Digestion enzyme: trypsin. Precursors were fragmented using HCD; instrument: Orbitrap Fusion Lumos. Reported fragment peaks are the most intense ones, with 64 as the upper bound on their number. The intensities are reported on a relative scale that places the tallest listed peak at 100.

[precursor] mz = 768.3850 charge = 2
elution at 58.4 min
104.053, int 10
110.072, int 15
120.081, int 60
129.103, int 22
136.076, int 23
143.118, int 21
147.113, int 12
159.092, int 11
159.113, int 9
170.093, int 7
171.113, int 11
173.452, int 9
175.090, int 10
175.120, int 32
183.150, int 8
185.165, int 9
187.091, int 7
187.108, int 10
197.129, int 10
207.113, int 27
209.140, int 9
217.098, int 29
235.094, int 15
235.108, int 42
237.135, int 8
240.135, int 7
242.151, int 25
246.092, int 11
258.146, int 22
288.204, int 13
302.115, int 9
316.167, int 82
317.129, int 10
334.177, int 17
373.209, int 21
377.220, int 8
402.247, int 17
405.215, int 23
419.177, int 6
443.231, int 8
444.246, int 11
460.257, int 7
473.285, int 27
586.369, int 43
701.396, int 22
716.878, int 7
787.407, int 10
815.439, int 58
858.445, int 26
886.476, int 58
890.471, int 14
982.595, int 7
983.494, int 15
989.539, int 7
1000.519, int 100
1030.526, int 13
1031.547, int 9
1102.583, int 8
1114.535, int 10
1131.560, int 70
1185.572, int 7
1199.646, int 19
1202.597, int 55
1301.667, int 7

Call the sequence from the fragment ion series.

Precursor at m/z 768.3850 and 2+, hence neutral mass 1534.755 Da.

Starting from water plus a proton (19.018), the y series reads from the C-terminus:
y1 175.120: +156.102 = R
y2 288.204: +113.084 = L/I
y3 402.247: +114.043 = N
y4 473.285: +71.038 = A
y5 586.369: +113.084 = L/I
y6 701.396: +115.027 = D
y7 815.439: +114.043 = N
y8 886.476: +71.037 = A
y9 1000.519: +114.043 = N
y10 1131.560: +131.041 = M
y11 1202.597: +71.037 = A
y12 1301.667: +99.070 = V
Gap from the last y ion to MH+: 234.10 = a gap that could be A + Y, or F + S, or H + P

The b ladder begins at 1.007 (a proton) and is read from the N-terminus:
b2 235.108: +234.101 = a gap that could be A + Y, or F + S, or H + P
b3 334.177: +99.069 = V
b4 405.215: +71.038 = A

The steps fix <234.101>VAMNANDLANLR, where a mass stands for residues that they leave open. L is written for L/I.

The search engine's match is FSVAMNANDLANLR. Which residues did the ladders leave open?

FS accounts for the 234.101 gap (calc. 234.100).
Peptide mass: 1534.756 Da (calculated).

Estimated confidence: 0.99
Labelled peaks:
  104.053 immonium M
  120.081 immonium F
  143.118 VA-CO internal
  159.113 SV-CO internal
  171.113 VA internal
  175.120 y1
  187.108 SV internal
  207.113 a2
  217.098 b2-H2O
  235.108 b2
  240.135 SVA-H2O internal
  246.092 MN internal
  258.146 SVA internal
  288.204 y2
  316.167 b3-H2O
  317.129 AMN internal
  334.177 b3
  377.220 a4
  402.247 y3
  405.215 b4
  473.285 y4
  586.369 y5
  701.396 y6
  815.439 y7
  886.476 y8
  983.494 y9-NH3
  1000.519 y9
  1114.535 y10-NH3
  1131.560 y10
  1185.572 y11-NH3
  1202.597 y11
  1301.667 y12